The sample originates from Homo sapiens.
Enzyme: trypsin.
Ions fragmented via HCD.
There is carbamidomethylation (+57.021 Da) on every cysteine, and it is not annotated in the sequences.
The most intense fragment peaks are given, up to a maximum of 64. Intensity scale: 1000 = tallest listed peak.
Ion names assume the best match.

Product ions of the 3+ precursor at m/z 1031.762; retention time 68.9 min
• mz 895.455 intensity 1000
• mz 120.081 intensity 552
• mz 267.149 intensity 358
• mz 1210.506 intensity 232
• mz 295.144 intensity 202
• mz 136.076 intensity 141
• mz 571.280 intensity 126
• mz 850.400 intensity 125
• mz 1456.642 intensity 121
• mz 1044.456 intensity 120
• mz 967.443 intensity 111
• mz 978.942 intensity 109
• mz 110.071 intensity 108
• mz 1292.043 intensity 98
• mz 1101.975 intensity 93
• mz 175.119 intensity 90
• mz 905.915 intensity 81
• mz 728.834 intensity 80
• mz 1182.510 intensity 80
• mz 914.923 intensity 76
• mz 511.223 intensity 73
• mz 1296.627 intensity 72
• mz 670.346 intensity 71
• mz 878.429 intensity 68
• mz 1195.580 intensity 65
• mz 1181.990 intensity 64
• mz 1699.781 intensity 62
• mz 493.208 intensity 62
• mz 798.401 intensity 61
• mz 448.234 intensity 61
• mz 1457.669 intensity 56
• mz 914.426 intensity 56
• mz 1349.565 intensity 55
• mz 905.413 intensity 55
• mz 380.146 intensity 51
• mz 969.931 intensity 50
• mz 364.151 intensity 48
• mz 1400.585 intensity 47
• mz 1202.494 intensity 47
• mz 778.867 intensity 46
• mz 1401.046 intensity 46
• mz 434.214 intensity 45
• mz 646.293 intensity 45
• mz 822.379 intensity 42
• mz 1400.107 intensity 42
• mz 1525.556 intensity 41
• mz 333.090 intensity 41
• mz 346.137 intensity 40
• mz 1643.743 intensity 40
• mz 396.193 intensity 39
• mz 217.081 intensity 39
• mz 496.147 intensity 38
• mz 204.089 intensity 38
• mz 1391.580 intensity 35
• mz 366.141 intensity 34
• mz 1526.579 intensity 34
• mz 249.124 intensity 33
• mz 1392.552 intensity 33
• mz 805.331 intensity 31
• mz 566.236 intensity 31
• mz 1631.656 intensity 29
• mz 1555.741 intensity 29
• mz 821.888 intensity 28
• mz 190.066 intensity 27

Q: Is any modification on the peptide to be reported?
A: No modification to report.

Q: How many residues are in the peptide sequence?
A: The peptide is 26 residues long.

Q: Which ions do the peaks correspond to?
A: 175.119 -> y1, 434.214 -> y3, 571.280 -> y4, 670.346 -> y5, 798.401 -> y7, 895.455 -> y8, 448.234 -> y8^2, 1195.580 -> y10, 1296.627 -> y11, 1456.642 -> y12, 728.834 -> y12^2, 1555.741 -> y13, 821.888 -> y14^2, 1699.781 -> y15, 850.400 -> y15^2, 914.426 -> y16^2, 978.942 -> y17^2, 1044.456 -> y18^2, 1101.975 -> y19^2, 1181.990 -> y20^2, 1210.506 -> y21^2, 1292.043 -> y22^2, 1349.565 -> y23^2, 295.144 -> b2, 396.193 -> b3, 511.223 -> b4, 878.429 -> y8-17, 905.413 -> y16-18^2, 905.915 -> y16-17^2, 969.931 -> y17-18^2, 1391.580 -> y24-17^2, 493.208 -> b4-18, 267.149 -> a2, 217.081 -> internal-TD, 249.124 -> internal-FT, 346.137 -> internal-FTD-18, 364.151 -> internal-FTD, 380.146 -> internal-TDY, 496.147 -> internal-DYGC, 110.071 -> imm(H), 120.081 -> imm(F), 136.076 -> imm(Y), 914.923 -> y16^2 13C

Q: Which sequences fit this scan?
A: FFTDYGCDMEQGSVCTYHPGAVHCVR (confidence 99%)

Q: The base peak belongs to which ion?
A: m/z 895.455 is due to y8, that is, the last 8 residues (PGAVHCVR), charge 1+.

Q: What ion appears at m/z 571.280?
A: Assignment for m/z 571.280: y4, i.e. the last 4 residues (HCVR), charge 1+.

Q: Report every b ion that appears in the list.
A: b2, b3 and b4.

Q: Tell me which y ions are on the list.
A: y1, y3, y4, y5, y7, y8, y10, y11, y12, y13, y14, y15, y16, y17, y18, y19, y20, y21, y22 and y23.